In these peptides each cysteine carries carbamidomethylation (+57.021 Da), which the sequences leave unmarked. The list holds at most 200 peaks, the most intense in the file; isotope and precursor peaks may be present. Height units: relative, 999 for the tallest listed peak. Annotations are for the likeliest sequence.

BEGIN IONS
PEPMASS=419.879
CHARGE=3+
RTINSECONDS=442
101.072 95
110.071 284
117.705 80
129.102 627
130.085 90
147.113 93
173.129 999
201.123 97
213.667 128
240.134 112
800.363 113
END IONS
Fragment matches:
- a2, 173.129
- y1-18, 129.102
- imm(H), 110.071
- y6, 800.363
- b2, 201.123
- y1, 147.113
- y1-17, 130.085
Suggested sequence: TVEKHDYTHK
Assignment confidence: strong
Molecular formula: C55H84N16O18
Calculated monoisotopic mass: 1256.6149 Da
Intensity explained: 85%
Backbone bonds with an ion: 3 of 9
Order not fixed by the main ion series: T1-V2, E3-K4, H5-H9

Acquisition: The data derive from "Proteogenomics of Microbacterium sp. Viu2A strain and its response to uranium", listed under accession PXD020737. The origin of the sample is Microbacterium sp. Shotgun proteomics of the bacterium Microbacterium sp. Viu2A exposed to 10 µM uranyl nitrate versus an unexposed control. Cells were sampled 30 min, 4 h and 24 h after exposure, and proteins were identified against a database derived from the strain's complete genome. Recorded for this sample: strain: Viu2A. Enzyme used for proteolysis: trypsin. Instrument | Q Exactive HF.